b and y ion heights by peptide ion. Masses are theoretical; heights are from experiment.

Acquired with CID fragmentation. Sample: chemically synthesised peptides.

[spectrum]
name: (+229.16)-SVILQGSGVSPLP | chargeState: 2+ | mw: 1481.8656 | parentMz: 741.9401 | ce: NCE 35
# ProductMz	Relative intensity (%)	ion
326.207	25.8	y3
413.239	38.7	y4
416.271	6.5	b2
529.355	22.6	b3
569.329	6.5	y6
642.439	25.8	b4
713.383	16.1	y8
770.497	61.3	b5
827.519	6.5	b6
841.441	6.5	y9
914.551	12.9	b7
954.525	6.5	y10
971.572	6.5	b8
1070.641	100.0	b9
1157.673	87.1	b10
1367.810	16.1	b12

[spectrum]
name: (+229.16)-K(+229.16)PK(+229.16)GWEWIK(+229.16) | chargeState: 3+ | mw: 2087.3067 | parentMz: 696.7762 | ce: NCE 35
# ProductMz	Relative intensity (%)	ion
294.218	2.0	b1(2+)
376.276	16.0	y1
489.360	9.0	y2
521.373	13.0	b3(2+)
549.884	9.0	b4(2+)
587.428	40.0	b1
642.923	100.0	b5(2+)
675.439	33.0	y3
684.481	1.0	b2
702.924	2.0	y7(2+)
707.445	24.0	b6(2+)
751.450	59.0	y8(2+)
800.484	21.0	b7(2+)
804.482	7.0	y4
857.026	24.0	b8(2+)
990.561	3.0	y5
1047.583	7.0	y6
1501.893	6.0	y8

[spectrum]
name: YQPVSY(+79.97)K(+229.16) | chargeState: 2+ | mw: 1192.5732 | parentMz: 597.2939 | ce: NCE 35
# ProductMz	Relative intensity (%)	ion
292.129	17.0	b2
376.276	8.0	y1
451.733	100.0	y5(2+)
488.250	4.0	b4
575.282	4.0	b5
619.305	3.0	y2
706.337	12.0	y3
805.406	1.0	y4
818.312	1.0	b6
902.459	46.0	y5

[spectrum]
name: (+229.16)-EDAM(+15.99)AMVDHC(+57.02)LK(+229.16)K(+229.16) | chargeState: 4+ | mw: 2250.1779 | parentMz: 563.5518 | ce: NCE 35
# ProductMz	Relative intensity (%)	ion
367.270	14.3	y2(2+)
376.276	14.3	y1
420.250	28.6	y6(3+)
423.812	42.8	y3(2+)
453.272	28.6	y7(3+)
474.240	28.6	b2
503.828	100.0	y4(2+)
520.632	28.6	y9(3+)
545.277	42.8	b3
572.357	100.0	y5(2+)
593.322	28.6	y11(3+)
629.871	100.0	y6(2+)
679.405	71.4	y7(2+)
692.312	42.8	b4
703.291	14.3	b10(2+)
744.925	28.6	y8(2+)
763.349	57.1	b5
780.444	28.6	y9(2+)
894.390	14.3	b6
1108.485	14.3	b8

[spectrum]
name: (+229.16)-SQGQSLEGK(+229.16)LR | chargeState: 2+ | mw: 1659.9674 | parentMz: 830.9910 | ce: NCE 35
# ProductMz	Relative intensity (%)	ion
288.203	2.4	y2
317.202	7.2	b1
445.261	12.0	b2
472.808	1.2	y6(2+)
502.282	7.2	b3
516.324	1.2	y7(2+)
580.353	2.4	y8(2+)
608.864	4.8	y9(2+)
630.341	20.5	b4
645.461	4.8	y3
672.893	7.2	y10(2+)
687.393	13.3	b9(2+)
702.482	100.0	y4
717.373	16.9	b5
743.935	27.7	b10(2+)
944.609	10.8	y6
959.500	73.5	b7
1016.521	2.4	b8
1031.641	20.5	y7
1159.700	6.0	y8
1216.721	24.1	y9
1344.780	12.0	y10
1373.779	9.6	b9
1486.863	32.5	b10

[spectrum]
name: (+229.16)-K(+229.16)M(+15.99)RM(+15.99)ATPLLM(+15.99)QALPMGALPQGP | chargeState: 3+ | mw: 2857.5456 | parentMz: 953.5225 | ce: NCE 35
# ProductMz	Relative intensity (%)	ion
398.203	11.0	y4
511.287	1.0	y5
766.956	1.0	b9(2+)
840.474	2.0	b10(2+)
867.439	10.0	y9
890.565	2.0	b3
904.503	3.0	b11(2+)
940.022	1.0	b12(2+)
996.564	28.0	b13(2+)
1110.611	4.0	b15(2+)
1139.121	2.0	b16(2+)
1174.640	13.0	b17(2+)
1231.182	100.0	b18(2+)
1343.738	3.0	b20(2+)

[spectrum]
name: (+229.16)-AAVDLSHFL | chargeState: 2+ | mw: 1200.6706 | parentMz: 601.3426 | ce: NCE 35
# ProductMz	Relative intensity (%)	ion
279.170	6.3	y2
301.207	1.1	b1
372.244	3.2	b2
416.229	12.6	y3
462.261	100.0	b7(2+)
471.313	5.3	b3
503.261	5.3	y4
535.795	82.1	b8(2+)
586.340	46.3	b4
616.345	16.8	y5
699.424	20.0	b5
731.372	1.1	y6
786.456	67.4	b6
923.515	11.6	b7

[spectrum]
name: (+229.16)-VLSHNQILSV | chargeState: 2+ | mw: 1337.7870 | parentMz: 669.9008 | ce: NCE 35
# ProductMz	Relative intensity (%)	ion
329.239	2.0	b1
390.732	12.0	b5(2+)
431.286	1.0	y4
442.323	3.0	b2
454.761	67.0	b6(2+)
511.303	100.0	b7(2+)
529.355	4.0	b3
559.345	8.0	y5
567.845	65.0	b8(2+)
611.361	43.0	b9(2+)
780.457	7.0	b5
897.479	1.0	y8
908.515	6.0	b6
1021.599	4.0	b7

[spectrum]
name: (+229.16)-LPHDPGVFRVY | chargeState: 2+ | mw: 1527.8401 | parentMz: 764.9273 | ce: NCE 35
# ProductMz	Relative intensity (%)	ion
343.254	12.0	b1
577.366	1.0	b3
584.319	2.0	y4
593.804	2.0	y10(2+)
624.856	2.0	b9(2+)
674.390	5.0	b10(2+)
683.388	2.0	y5
692.393	84.0	b4
837.462	100.0	y7
952.489	1.0	y8
1186.600	15.0	y10

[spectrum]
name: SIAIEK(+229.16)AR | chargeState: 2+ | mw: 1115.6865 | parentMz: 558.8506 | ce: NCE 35
# ProductMz	Relative intensity (%)	ion
175.119	30.0	y1
201.123	26.0	b2
246.156	6.0	y2
272.160	53.0	b3
366.732	19.0	y4(2+)
385.245	13.0	b4
423.274	35.0	y5(2+)
436.276	9.0	b6(2+)
458.793	100.0	y6(2+)
471.795	15.0	b7(2+)
514.287	55.0	b5
515.335	89.0	y7(2+)
603.414	31.0	y3
732.457	40.0	y4
845.541	31.0	y5
871.545	24.0	b6
916.578	58.0	y6
942.582	79.0	b7

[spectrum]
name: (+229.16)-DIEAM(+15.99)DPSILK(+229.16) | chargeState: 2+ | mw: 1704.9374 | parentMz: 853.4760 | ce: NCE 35
# ProductMz	Relative intensity (%)	ion
345.197	7.0	b1
376.276	10.0	y1
458.281	6.0	b2
489.360	8.0	y2
587.324	15.0	b3
602.444	2.0	y3
658.361	8.0	b4
689.476	1.0	y4
786.529	100.0	y5
805.396	4.0	b5
901.556	4.0	y6
920.423	52.0	b6
1048.591	2.0	y7
1119.628	4.0	y8
1217.592	2.0	b9
1248.671	3.0	y9
1330.676	3.0	b10
1361.755	1.0	y10

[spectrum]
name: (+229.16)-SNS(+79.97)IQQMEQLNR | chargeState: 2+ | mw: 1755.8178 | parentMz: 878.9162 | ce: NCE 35
# ProductMz	Relative intensity (%)	ion
289.162	2.0	y2
317.202	3.0	b1
402.246	3.0	y3
431.245	5.0	b2
530.305	12.0	y4
659.347	6.0	y5
790.388	9.0	y6
839.386	100.0	b5
918.446	8.0	y7
967.445	5.0	b6
1046.505	12.0	y8
1098.485	4.0	b7
1159.589	19.0	y9
1227.528	8.0	b8
1326.587	2.0	y10
1355.586	2.0	b9
1440.630	1.0	y11
1468.670	3.0	b10
1582.713	3.0	b11

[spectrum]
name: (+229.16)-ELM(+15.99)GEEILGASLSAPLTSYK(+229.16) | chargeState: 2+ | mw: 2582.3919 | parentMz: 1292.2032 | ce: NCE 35
# ProductMz	Relative intensity (%)	ion
472.297	7.7	b2
539.339	7.7	y2
626.371	15.4	y3
727.419	15.4	y4
805.396	7.7	b5
934.439	15.4	b6
937.556	100.0	y6
983.041	19.2	y17(2+)
1008.593	30.8	y7
1047.523	23.1	b7
1095.625	38.5	y8
1160.607	34.6	b8
1208.709	19.2	y9
1217.629	15.4	b9
1295.741	7.7	y10
1366.778	11.5	y11
1375.698	7.7	b11
1423.799	50.0	y12
1488.782	7.7	b12
1536.883	30.8	y13
1575.814	15.4	b13
1646.851	19.2	b14
1649.968	15.4	y14
1779.010	7.7	y15
1965.074	3.8	y17